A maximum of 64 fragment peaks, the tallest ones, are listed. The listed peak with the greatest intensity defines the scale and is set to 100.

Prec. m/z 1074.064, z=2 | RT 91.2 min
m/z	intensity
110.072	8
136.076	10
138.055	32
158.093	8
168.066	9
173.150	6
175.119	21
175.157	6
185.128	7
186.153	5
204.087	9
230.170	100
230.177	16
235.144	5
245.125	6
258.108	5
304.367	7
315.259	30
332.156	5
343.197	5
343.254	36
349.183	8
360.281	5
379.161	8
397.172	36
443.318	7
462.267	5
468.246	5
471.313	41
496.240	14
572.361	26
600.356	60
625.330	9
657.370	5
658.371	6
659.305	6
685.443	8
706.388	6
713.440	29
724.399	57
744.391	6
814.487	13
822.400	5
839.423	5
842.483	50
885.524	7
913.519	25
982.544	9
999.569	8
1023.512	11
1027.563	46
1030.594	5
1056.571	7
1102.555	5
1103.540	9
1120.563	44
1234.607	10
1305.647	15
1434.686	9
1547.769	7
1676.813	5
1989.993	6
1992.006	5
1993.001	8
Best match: [+229.1629]-LQELEANPPSDVYLSSR
Probability: 99%
Mods: a TMT 6/10/11-plex tag on the N-terminus
Formula: C91[13C]4H152N23[15N]O32
Theoretical neutral mass: 2146.1109 Da
Explained intensity: 81%
Bonds covered: 14 of 16
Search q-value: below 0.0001
Protein match: Lysine-specific histone demethylase 1A (KDM1A, O60341)
Protein positions: 508-524
Protein's organism: Homo sapiens
Annotation:
110.072	8	n/a
136.076	10	immonium Y
138.055	32	n/a
158.093	8	y1-NH3
168.066	9	n/a
173.150	6	n/a
175.119	21	y1
175.157	6	n/a
185.128	7	n/a
186.153	5	n/a
204.087	9	n/a
230.170	100	intact tag
230.177	16	n/a
235.144	5	n/a
245.125	6	y2-NH3
258.108	5	int QE
304.367	7	n/a
315.259	30	a1
332.156	5	y3-NH3
343.197	5	n/a
343.254	36	b1
349.183	8	y3
360.281	5	n/a
379.161	8	n/a
397.172	36	int PPSD
443.318	7	a2
462.267	5	y4
468.246	5	n/a
471.313	41	b2
496.240	14	int PPSDV
572.361	26	a3
600.356	60	b3
625.330	9	y5
657.370	5	n/a
658.371	6	n/a
659.305	6	int PPSDVY
685.443	8	a4
706.388	6	y6-H2O
713.440	29	b4
724.399	57	y6
744.391	6	n/a
814.487	13	a5
822.400	5	y7-NH3
839.423	5	y7
842.483	50	b5
885.524	7	a6
913.519	25	b6
982.544	9	n/a
999.569	8	a7
1023.512	11	y9
1027.563	46	b7
1030.594	5	n/a
1056.571	7	n/a
1102.555	5	y10-H2O
1103.540	9	y10-NH3
1120.563	44	y10
1234.607	10	y11
1305.647	15	y12
1434.686	9	y13
1547.769	7	y14
1676.813	5	y15
1989.993	6	n/a
1992.006	5	n/a
1993.001	8	n/a

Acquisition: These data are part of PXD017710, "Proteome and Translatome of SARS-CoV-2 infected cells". Sample origin: Homo sapiens. Recorded for this sample: run type: fraction series; material: cells; fraction: 3. Peptides were generated by digestion with trypsin. The spectra come from Q Exactive HF, and fragmentation was by HCD.